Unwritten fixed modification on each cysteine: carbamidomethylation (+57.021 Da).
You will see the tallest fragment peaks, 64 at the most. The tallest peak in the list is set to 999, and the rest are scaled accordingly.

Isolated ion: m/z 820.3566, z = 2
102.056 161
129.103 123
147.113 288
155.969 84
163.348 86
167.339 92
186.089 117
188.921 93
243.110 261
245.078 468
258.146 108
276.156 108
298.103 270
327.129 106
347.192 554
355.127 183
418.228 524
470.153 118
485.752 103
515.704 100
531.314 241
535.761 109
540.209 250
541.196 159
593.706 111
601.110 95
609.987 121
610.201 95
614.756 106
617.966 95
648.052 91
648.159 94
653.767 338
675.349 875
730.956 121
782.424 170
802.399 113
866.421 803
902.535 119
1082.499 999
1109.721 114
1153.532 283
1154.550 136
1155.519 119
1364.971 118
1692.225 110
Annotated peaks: 1082.499: y10, 866.421: y8, 347.192: y3, 418.228: y4, 245.078: b2, 147.113: y1, 1153.532: y11, 298.103: b3-H2O, 243.110: int. AGN, 540.209: b6-H2O, 531.314: y5, 355.127: b4-H2O, 102.056: a1, 541.196: b6-NH3, 129.103: y1-H2O, 470.153: b5-NH3, 186.089: int. NA, 276.156: y2, 258.146: y2-H2O
Possible peptides:
  EDAGNASEGYDLAAEK (very strong)
Modified residues: none; Theoretical neutral mass: 1638.7009 Da; Share of listed intensity explained: 61%; Backbone bonds with an ion: 9 of 15; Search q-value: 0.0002; Protein's organism: Trypanosoma brucei; Residues the ladder does not order: E1-D2, A3-N5, S7-E8, G9-D11

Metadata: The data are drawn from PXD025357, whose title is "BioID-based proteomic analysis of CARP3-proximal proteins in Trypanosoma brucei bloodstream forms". The sample under study is from Trypanosoma brucei. Recorded for this sample: material: cells; time: bloodstream form. Digested with trypsin. Mass spectrometer: Q Exactive. Note that fragments of known charge are reported as if singly charged.